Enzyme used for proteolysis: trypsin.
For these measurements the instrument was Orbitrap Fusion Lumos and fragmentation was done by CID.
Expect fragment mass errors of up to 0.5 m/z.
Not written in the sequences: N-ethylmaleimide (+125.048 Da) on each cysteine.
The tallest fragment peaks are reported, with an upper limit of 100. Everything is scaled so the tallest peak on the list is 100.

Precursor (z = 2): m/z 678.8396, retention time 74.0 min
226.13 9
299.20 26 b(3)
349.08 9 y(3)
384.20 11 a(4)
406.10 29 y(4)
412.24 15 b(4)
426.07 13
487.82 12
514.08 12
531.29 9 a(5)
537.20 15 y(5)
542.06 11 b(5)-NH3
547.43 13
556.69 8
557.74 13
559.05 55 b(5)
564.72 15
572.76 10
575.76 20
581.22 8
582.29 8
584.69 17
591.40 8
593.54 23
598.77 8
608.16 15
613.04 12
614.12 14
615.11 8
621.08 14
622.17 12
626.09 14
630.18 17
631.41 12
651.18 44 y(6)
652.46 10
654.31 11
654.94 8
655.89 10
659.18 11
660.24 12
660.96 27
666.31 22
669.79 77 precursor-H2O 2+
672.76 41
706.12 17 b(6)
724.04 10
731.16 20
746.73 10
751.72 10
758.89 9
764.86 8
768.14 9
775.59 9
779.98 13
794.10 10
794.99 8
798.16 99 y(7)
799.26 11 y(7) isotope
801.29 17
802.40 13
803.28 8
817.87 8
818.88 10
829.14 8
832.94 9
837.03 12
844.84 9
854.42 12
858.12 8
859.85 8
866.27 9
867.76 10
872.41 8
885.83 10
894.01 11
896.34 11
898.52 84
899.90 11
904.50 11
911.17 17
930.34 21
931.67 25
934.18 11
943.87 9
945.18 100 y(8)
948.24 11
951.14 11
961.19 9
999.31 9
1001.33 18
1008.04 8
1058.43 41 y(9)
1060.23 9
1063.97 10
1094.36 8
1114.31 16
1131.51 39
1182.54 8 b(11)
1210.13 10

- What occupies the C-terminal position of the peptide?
  Arginine, R.

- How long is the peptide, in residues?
  It contains 12 residues.

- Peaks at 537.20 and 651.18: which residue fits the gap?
  They sit 113.98 apart, and that matches asparagine (N) (residue mass 114.04).

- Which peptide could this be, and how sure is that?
  IGQLFFNMGSSR, 99%

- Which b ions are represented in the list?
  b3, b4, b5, b6 and b11.

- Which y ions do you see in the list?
  y3, y4, y5, y6, y7, y8 and y9.